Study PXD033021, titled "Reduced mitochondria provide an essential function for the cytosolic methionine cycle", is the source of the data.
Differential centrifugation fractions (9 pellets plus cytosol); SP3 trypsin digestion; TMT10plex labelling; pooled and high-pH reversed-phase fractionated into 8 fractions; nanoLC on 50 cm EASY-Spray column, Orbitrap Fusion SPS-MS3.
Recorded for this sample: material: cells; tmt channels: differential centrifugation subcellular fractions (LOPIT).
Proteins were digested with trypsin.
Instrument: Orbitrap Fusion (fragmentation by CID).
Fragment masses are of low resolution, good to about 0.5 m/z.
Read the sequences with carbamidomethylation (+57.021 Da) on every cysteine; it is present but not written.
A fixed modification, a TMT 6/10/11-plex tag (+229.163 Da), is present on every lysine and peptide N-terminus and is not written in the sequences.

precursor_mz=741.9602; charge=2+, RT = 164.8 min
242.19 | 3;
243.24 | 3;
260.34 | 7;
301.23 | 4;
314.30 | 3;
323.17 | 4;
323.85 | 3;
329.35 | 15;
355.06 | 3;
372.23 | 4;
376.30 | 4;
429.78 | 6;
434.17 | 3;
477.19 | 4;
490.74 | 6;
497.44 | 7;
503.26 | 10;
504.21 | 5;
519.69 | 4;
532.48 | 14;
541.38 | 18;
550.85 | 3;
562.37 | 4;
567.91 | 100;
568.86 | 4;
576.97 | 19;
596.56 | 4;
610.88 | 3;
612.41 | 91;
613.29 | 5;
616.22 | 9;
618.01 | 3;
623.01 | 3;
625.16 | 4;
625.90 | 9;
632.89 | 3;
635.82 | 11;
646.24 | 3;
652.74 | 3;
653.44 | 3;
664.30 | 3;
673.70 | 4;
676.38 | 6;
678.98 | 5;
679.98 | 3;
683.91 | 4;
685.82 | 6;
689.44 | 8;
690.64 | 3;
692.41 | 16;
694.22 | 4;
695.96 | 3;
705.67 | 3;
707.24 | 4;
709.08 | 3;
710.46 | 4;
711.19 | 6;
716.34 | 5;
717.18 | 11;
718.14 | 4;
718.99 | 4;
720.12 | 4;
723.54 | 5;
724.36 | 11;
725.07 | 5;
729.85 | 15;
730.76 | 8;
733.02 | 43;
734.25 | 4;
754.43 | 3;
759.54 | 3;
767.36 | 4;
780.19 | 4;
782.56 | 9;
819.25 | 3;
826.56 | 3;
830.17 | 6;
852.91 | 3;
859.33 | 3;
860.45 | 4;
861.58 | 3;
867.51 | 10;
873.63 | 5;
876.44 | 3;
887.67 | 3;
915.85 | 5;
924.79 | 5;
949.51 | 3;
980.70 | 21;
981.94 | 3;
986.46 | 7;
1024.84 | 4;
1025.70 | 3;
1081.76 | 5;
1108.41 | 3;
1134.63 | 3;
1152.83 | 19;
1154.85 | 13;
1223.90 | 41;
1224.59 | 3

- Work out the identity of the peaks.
  260.34 [y2 +QL], 503.26 [y5 +TAA], 616.22 [y6 +L], 729.85 [y7 +L], 887.67 [y9 +GT], 1154.85 [y12 +PAV], 329.35 [b1 +V], 497.44 [b3 +PA], 596.56 [b4 +V], 653.44 [b5 +G], 754.43 [b6 +T], 867.51 [b7 +L], 980.70 [b8 +L], 1081.76 [b9 +T], 1152.83 [b10 +A], 1223.90 [b11 +A], 314.30 [y3-NH3], 733.02 [precursor-H2O++], 730.76 [y7 isotope]

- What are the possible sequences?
  VPAVGTLLTAAQL 0.99

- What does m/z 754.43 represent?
  The ion observed at m/z 754.43 is b6. It represents the first 6 residues (VPAVGT), charge 1+.